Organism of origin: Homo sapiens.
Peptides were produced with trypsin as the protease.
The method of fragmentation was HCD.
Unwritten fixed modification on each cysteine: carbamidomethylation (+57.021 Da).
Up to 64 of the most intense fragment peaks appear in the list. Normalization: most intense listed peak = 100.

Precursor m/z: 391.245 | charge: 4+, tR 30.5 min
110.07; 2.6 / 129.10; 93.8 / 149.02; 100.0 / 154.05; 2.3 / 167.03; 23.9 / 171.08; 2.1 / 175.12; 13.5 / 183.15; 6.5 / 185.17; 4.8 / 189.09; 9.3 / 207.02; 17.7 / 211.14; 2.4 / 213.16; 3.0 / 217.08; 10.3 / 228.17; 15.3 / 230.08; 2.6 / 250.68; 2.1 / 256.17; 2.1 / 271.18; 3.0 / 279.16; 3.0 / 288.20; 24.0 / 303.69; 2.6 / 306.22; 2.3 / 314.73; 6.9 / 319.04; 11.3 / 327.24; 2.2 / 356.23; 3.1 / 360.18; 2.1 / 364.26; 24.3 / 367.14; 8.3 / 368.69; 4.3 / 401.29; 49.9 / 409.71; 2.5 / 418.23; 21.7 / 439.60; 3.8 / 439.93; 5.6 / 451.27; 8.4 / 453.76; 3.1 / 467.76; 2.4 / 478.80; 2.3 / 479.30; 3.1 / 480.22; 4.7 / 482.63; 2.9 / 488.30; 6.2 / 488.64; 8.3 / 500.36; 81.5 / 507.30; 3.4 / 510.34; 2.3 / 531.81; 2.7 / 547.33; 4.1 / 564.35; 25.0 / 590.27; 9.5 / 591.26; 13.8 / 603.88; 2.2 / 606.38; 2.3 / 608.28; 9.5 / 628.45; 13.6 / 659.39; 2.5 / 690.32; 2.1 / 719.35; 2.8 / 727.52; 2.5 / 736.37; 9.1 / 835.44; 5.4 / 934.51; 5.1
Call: VKQIHNDVKVLLR
Posterior probability: 0.99
PTMs: none
Molecular formula: C70H124N22O18
Calculated mass: 1560.9464 Da
Bonds covered: 11 of 12
From protein: Conserved oligomeric Golgi complex subunit 6 (COG6, Q9Y2V7)
Protein positions: 189-201
Taxon: Homo sapiens
Explained peaks:
110.07; 2.6 imm. H / 129.10; 93.8 ? / 149.02; 100.0 ? / 154.05; 2.3 ? / 167.03; 23.9 ? / 171.08; 2.1 ? / 175.12; 13.5 y1 / 183.15; 6.5 ? / 185.17; 4.8 int VL-CO / 189.09; 9.3 ? / 207.02; 17.7 ? / 211.14; 2.4 b2-NH3 / 213.16; 3.0 int VL / 217.08; 10.3 ? / 228.17; 15.3 b2 / 230.08; 2.6 int ND / 250.68; 2.1 y4^2 / 256.17; 2.1 ? / 271.18; 3.0 y2-NH3 / 279.16; 3.0 ? / 288.20; 24.0 y2 / 303.69; 2.6 b5^2 / 306.22; 2.3 y5-NH3^2 / 314.73; 6.9 y5^2 / 319.04; 11.3 ? / 327.24; 2.2 int VKV / 356.23; 3.1 b3 / 360.18; 2.1 ? / 364.26; 24.3 y6^2 / 367.14; 8.3 int HND / 368.69; 4.3 ? / 401.29; 49.9 y3 / 409.71; 2.5 b7-NH3^2 / 418.23; 21.7 b7^2 / 439.60; 3.8 ? / 439.93; 5.6 ? / 451.27; 8.4 ? / 453.76; 3.1 ? / 467.76; 2.4 b8^2 / 478.80; 2.3 y8^2 / 479.30; 3.1 ? / 480.22; 4.7 int IHND / 482.63; 2.9 ? / 488.30; 6.2 y12^3 / 488.64; 8.3 y12^3 13C / 500.36; 81.5 y4 / 507.30; 3.4 int KQIH / 510.34; 2.3 ? / 531.81; 2.7 b9^2 / 547.33; 4.1 y9^2 / 564.35; 25.0 ? / 590.27; 9.5 ? / 591.26; 13.8 ? / 603.88; 2.2 y10^2 / 606.38; 2.3 b5 / 608.28; 9.5 ? / 628.45; 13.6 y5 / 659.39; 2.5 y11-NH3^2 / 690.32; 2.1 ? / 719.35; 2.8 ? / 727.52; 2.5 y6 / 736.37; 9.1 ? / 835.44; 5.4 b7 / 934.51; 5.1 b8